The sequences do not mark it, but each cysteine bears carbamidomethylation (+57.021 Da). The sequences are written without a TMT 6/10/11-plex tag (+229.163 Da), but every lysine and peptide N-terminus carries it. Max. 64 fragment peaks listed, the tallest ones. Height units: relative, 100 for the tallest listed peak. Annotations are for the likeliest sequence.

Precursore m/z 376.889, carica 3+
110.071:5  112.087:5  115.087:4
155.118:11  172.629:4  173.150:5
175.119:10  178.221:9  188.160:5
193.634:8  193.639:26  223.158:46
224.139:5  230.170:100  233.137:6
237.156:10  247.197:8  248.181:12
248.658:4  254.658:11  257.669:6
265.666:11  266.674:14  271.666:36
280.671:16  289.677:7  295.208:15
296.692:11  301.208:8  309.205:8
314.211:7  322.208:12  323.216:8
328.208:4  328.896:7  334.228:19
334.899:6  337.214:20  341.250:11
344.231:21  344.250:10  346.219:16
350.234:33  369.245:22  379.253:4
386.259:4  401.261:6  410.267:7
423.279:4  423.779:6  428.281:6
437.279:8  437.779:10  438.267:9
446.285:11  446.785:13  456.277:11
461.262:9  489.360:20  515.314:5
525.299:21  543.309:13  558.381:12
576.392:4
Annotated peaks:
175.12 y1
193.64 b1²⁺
237.16 b2²⁺
265.67 b3²⁺
456.28 b2-NH3
112.09 imm. R-NH3
230.17 tag ion
Sequence: RSGGPNRR
Confidence in the match: confident
Close rivals: none in contention
Molecular formula: C42[13C]4H82N19[15N]O13
Theoretical neutral mass: 1127.6475 Da
Matched intensity: 21%
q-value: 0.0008
Protein match: Predicted gene, 66680 (Gm66680, A0A9L6KDW2)
Residues: 97-104
Observed mass: 1127.645 Da

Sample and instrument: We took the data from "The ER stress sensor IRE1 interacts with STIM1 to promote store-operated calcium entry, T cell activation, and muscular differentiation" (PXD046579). The specimen is from Mus musculus. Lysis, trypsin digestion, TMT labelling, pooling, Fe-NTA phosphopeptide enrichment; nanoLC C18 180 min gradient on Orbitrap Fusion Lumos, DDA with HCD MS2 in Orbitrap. Recorded for this sample: strain: mouse embryonic fibroblasts; material: cells; medium: 25 mM glucose medium; extract: Fe-NTA phosphopeptide enrichment; mixed genotypes: IRE1 knockout and IRE1 knockout with IRE1-HA re-expression. enzyme=trypsin. How were the spectra acquired? On Orbitrap Fusion Lumos, using HCD.